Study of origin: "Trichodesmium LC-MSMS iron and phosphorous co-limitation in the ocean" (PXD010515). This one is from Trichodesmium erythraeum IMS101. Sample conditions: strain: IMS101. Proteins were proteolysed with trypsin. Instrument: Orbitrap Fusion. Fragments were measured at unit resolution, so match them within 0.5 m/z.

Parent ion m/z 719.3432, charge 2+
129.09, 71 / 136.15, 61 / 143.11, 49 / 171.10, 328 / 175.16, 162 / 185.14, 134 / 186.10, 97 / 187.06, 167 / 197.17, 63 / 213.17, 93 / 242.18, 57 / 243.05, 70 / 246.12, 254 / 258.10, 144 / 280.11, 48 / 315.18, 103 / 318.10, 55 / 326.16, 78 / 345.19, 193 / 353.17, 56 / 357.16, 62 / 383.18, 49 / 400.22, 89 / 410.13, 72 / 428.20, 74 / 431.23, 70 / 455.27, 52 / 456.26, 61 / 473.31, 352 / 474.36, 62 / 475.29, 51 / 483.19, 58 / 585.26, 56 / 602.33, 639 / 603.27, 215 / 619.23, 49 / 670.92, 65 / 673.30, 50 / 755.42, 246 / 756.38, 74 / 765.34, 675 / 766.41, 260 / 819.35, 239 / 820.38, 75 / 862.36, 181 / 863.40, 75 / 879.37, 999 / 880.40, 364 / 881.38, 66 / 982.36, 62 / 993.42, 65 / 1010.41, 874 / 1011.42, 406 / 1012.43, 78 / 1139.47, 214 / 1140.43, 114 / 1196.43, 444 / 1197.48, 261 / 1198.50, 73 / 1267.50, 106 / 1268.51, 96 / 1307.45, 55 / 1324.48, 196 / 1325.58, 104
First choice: LGAGEMNYEQVAR (confidence 99%)
PTMs: none | Molecular formula: C60H96N18O21S | Calculated monoisotopic mass: 1436.6718 Da | Precursor mass error: +0.0 ppm | Bond coverage: 12 of 12 | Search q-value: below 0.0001 | Taxon: Trichodesmium erythraeum | Measured neutral mass: 1436.672 Da
Identified fragments:
129.09, 71 = none / 136.15, 61 = imm Y / 143.11, 49 = a2 / 171.10, 328 = b2 / 175.16, 162 = y1 / 185.14, 134 = none / 186.10, 97 = none / 187.06, 167 = none / 197.17, 63 = none / 213.17, 93 = none / 242.18, 57 = b3 / 243.05, 70 = none / 246.12, 254 = y2 / 258.10, 144 = none / 280.11, 48 = none / 315.18, 103 = none / 318.10, 55 = none / 326.16, 78 = none / 345.19, 193 = y3 / 353.17, 56 = none / 357.16, 62 = none / 383.18, 49 = y6^2+ / 400.22, 89 = a5 / 410.13, 72 = b5-18 / 428.20, 74 = b5 / 431.23, 70 = y7-18^2+ / 455.27, 52 = y4-18 / 456.26, 61 = y4-17 / 473.31, 352 = y4 / 474.36, 62 = y4 13C / 475.29, 51 = none / 483.19, 58 = none / 585.26, 56 = y5-17 / 602.33, 639 = y5 / 603.27, 215 = y5 13C / 619.23, 49 = none / 670.92, 65 = none / 673.30, 50 = b7 / 755.42, 246 = none / 756.38, 74 = none / 765.34, 675 = y6 / 766.41, 260 = y6 13C / 819.35, 239 = b8-17 / 820.38, 75 = b8-17 13C / 862.36, 181 = y7-17 / 863.40, 75 = y7-17 13C / 879.37, 999 = y7 / 880.40, 364 = y7 13C / 881.38, 66 = none / 982.36, 62 = none / 993.42, 65 = y8-17 / 1010.41, 874 = y8 / 1011.42, 406 = y8 13C / 1012.43, 78 = none / 1139.47, 214 = y9 / 1140.43, 114 = y9 13C / 1196.43, 444 = y10 / 1197.48, 261 = y10 13C / 1198.50, 73 = none / 1267.50, 106 = y11 / 1268.51, 96 = y11 13C / 1307.45, 55 = y12-17 / 1324.48, 196 = y12 / 1325.58, 104 = y12 13C